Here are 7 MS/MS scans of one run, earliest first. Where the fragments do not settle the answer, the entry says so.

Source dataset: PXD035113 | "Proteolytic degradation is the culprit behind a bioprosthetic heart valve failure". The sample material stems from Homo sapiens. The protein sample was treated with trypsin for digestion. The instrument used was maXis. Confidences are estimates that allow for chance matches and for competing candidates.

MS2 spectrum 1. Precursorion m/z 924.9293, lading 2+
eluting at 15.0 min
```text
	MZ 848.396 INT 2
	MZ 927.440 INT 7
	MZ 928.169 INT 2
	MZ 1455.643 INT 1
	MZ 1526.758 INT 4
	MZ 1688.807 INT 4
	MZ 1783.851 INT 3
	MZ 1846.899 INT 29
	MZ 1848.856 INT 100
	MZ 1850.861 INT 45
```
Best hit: no reliable match

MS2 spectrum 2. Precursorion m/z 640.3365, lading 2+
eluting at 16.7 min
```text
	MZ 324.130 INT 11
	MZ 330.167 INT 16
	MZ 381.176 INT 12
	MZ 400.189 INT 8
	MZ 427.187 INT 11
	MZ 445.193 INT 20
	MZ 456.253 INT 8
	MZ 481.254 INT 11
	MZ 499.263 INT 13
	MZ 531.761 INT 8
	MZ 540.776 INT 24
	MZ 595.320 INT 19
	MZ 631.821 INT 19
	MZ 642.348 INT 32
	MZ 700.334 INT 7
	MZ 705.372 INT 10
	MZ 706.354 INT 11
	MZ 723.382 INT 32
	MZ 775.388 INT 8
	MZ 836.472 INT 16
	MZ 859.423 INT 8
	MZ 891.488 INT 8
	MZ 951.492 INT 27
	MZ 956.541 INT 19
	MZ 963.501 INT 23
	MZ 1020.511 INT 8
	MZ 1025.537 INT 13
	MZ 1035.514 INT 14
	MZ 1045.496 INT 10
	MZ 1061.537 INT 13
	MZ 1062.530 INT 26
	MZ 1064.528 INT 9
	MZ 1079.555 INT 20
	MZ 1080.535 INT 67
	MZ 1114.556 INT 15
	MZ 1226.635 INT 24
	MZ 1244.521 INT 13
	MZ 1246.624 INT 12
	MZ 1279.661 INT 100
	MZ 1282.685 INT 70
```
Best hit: SLEDLQLT[Dehydrated]HNK
Assignment confidence: very low, 15%
Other candidates: SLED[Dehydrated]LQLTHNK - very low, 10%
Fragment assignments (best match): y4 at 481.254; y9 at 1079.555; b3 +SLE at 330.167; b4 +D at 445.193; y6-NH3 at 705.372; y9-H2O at 1061.537; y9-NH3 at 1062.530; y9-NH3^2 at 531.761; b4-H2O at 427.187; prec-NH3^2 at 631.821; prec at 1279.661

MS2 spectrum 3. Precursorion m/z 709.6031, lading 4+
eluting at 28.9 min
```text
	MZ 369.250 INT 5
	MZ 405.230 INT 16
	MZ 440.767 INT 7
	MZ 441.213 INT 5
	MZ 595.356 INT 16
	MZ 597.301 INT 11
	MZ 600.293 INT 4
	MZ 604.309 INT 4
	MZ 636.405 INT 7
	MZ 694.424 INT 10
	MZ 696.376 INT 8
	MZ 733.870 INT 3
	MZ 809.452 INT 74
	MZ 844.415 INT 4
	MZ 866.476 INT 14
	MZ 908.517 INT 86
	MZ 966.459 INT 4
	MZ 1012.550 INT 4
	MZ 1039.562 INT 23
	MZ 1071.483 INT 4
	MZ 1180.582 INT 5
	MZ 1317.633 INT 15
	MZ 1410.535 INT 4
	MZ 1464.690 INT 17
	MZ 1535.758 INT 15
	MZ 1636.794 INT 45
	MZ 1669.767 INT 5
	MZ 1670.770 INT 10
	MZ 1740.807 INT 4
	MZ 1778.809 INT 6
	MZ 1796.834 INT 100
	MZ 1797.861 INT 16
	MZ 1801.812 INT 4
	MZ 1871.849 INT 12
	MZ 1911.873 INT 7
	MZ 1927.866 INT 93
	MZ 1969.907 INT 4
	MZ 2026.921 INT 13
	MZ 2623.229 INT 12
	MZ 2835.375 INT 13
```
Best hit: LVRPEVDVMC[Carbamidomethyl]TAFHDNEE[Carbamidomethyl]TFLKK
Assignment confidence: very low, 25%
Other candidates: LVRPEVDVMC[Carbamidomethyl]TAFHDNE[Carbamidomethyl]ETFLKK - very low, 25%; LVRPEVDVMC[Carbamidomethyl]TAFHD[Carbamidomethyl]NEETFLKK - very low, 20%
Fragment assignments (best match): y5 at 636.405; y9 at 1180.582; y10 +H at 1317.633; y11 +F at 1464.690; y12 +A at 1535.758; y13 +T at 1636.794; y14 +C[Carbamidomethyl] at 1796.834; y15 +M at 1927.866; y16 +V at 2026.921; y17^2 +D at 1071.483; y21 at 2623.229; b5 at 595.356; b6 +V at 694.424; b7 +D at 809.452; b7^2 at 405.230; b8 +V at 908.517; b9 +M at 1039.562; b10^2 +C[Carbamidomethyl] at 600.293; y14-H2O at 1778.809; prec at 2835.375

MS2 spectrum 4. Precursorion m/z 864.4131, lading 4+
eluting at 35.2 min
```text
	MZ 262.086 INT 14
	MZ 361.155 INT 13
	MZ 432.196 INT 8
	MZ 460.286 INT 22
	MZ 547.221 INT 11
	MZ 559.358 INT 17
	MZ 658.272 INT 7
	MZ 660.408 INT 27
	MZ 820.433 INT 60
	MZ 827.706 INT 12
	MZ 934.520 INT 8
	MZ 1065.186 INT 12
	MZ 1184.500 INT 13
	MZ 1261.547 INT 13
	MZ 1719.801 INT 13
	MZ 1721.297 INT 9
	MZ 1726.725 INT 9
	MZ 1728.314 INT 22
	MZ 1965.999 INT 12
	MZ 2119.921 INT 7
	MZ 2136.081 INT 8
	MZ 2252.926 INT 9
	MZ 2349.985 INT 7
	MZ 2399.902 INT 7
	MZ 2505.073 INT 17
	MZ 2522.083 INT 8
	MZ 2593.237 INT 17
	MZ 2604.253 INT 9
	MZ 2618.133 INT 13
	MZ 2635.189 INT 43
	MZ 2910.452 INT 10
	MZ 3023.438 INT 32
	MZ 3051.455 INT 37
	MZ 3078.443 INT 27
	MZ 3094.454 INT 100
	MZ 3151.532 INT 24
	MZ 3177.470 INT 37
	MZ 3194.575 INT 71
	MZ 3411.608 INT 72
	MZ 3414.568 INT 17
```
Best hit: TC[Carbamidomethyl]VADESAENC[Carbamidomethyl]DKSLHTLFGDK[Carbamyl]LC[Carbamidomethyl]TVATLR
Assignment confidence: very low, 30%
Other candidates: TC[Carbamidomethyl]VADESAENC[Carbamidomethyl]DK[Carbamyl]SLHTLFGDKLC[Carbamidomethyl]TVATLR - very low, 5%
Fragment assignments (best match): y4 at 460.286; y5 +V at 559.358; y6 +T at 660.408; y7 +C[Carbamidomethyl] at 820.433; y26 at 3023.438; y27 +A at 3094.454; y28^3 +V at 1065.186; b2 +TC[Carbamidomethyl] at 262.086; b3 +V at 361.155; b4 +A at 432.196; b5 +D at 547.221; b22 at 2522.083; b22^2 at 1261.547; b23 +L at 2635.189; y22-NH3 at 2604.253; b22-NH3 at 2505.073; b23-NH3 at 2618.133

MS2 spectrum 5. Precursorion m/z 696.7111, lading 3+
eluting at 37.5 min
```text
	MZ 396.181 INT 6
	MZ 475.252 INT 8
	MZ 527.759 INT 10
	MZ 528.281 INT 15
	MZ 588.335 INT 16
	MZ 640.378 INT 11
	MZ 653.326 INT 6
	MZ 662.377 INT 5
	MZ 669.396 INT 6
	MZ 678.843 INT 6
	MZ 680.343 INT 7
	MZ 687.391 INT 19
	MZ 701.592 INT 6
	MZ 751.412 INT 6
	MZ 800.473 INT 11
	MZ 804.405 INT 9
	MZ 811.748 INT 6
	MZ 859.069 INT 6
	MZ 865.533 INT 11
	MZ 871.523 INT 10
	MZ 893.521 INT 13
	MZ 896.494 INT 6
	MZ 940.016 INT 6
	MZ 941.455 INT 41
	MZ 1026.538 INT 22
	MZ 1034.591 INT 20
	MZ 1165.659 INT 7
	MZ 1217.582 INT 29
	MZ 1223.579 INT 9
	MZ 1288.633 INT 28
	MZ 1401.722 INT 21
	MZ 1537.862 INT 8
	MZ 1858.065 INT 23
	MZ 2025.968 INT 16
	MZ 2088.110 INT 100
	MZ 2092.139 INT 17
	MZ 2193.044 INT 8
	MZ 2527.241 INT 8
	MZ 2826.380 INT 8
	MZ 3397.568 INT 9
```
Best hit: DDFKGLQHLYALVLVNN[Deamidated]K
Assignment confidence: low, 55%
Other candidates: DDFKGLQHLYALVLVN[Deamidated]NK - very low, 35%
Fragment assignments (best match): y4 at 475.252; y5 +L at 588.335; y6 +V at 687.391; y7 +L at 800.473; y8 +A at 871.523; y9 +Y at 1034.591; y16 at 1858.065; b8 at 941.455; b9^2 +L at 527.759; b10 +Y at 1217.582; b11 +A at 1288.633; b12 +L at 1401.722; prec at 2088.110

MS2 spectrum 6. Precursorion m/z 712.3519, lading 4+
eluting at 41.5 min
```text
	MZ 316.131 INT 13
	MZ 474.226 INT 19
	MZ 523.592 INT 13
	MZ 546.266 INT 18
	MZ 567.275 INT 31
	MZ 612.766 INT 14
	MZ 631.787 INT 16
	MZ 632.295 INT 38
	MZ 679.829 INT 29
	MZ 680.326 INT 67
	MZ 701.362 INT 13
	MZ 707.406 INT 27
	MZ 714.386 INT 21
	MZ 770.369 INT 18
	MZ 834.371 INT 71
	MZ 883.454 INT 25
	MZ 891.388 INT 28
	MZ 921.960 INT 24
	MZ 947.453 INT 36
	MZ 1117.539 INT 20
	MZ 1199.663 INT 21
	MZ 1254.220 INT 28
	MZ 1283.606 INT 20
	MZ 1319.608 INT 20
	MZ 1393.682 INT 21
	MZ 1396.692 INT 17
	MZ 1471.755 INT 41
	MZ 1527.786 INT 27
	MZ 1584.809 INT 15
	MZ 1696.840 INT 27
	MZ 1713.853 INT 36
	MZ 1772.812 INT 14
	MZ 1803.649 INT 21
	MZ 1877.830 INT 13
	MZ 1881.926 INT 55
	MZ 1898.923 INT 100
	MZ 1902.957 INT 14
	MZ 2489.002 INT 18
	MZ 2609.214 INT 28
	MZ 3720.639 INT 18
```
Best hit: SM[Oxidation]GGKEDLIWELLNQAQEH[Carbamidomethyl]FGKDK
Assignment confidence: very low, 15%
Other candidates: SM[Oxidation]GGKEDLIWELLNQAQEHFGK[Carbamidomethyl]DK - very low, 10%; SM[Oxidation]GGKEDLIWELLNQAQE[Carbamidomethyl]HFGKDK - very low, 5%; SM[Oxidation]GGKEDLIWELLNQAQEHFGKD[Carbamidomethyl]K - very low, 5%
Fragment assignments (best match): y11^2 at 679.829; y12 +L at 1471.755; y13 +L at 1584.809; y14 +E at 1713.853; b8 at 834.371; b9 +I at 947.453; b9^2 at 474.226; b10^2 +W at 567.275; b11^2 +E at 631.787; y14-NH3 at 1696.840; y15-H2O at 1881.926; b8-CH4SO at 770.369; b9-CH4SO at 883.454

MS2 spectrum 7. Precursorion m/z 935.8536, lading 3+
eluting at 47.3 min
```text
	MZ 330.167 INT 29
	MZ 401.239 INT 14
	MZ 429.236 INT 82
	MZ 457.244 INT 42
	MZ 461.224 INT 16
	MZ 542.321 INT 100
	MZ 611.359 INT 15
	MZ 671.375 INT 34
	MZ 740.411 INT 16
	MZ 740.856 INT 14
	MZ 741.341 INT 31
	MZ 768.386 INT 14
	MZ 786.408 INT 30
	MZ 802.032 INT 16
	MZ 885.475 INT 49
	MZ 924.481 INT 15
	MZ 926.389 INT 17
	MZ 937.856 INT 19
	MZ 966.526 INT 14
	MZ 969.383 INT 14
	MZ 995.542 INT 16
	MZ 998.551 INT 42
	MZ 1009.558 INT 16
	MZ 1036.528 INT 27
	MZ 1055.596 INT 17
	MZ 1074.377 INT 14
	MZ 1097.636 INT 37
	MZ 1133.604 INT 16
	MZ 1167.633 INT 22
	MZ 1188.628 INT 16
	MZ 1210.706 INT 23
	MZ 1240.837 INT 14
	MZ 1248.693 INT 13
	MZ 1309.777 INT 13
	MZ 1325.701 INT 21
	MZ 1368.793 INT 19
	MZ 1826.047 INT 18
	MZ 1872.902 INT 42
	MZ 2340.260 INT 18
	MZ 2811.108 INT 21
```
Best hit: ITDVIPSEAINELTVLVLVN[Deamidated]TIYFK
Assignment confidence: fairly high, 90%
Other candidates: none
Fragment assignments: y3 +YFK at 457.244; y5 +TI at 671.375; y6 +N[Deamidated] at 786.408; y7 +V at 885.475; y8 +L at 998.551; y9 +V at 1097.636; y10 +L at 1210.706; y11 +V at 1309.777; b3 +ITD at 330.167; b4 +V at 429.236; b5 +I at 542.321; y6-H2O at 768.386; a4 at 401.239